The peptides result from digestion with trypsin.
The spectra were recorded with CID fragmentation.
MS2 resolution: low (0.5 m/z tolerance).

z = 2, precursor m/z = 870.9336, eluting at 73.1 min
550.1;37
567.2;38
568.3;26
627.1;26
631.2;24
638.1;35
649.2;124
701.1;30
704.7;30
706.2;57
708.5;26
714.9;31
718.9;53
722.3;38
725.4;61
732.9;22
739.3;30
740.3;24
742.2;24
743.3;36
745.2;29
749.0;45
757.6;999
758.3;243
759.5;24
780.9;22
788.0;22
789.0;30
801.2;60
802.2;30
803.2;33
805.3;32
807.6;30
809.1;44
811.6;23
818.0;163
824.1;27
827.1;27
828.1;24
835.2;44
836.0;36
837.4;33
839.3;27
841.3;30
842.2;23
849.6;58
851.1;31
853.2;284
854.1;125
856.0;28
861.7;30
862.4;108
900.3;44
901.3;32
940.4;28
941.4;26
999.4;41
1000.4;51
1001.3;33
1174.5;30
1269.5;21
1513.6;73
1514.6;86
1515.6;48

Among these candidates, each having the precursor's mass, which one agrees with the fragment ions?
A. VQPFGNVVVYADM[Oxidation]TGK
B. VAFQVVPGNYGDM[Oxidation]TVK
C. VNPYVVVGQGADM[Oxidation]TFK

(A)
Compare the matched b and y ions: 14 for A, 1 for B and 1 for C.

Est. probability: 99%
Ions assigned:
567.2 → y5
638.1 → y6
801.2 → y7
900.3 → y8
999.4 → y9
1269.5 → y12
1513.6 → y14
757.6 → y14^2
742.2 → b7
940.4 → b9
1174.5 → b11
725.4 → b7-NH3
802.2 → y7 13C
901.3 → y8 13C
1514.6 → y14 13C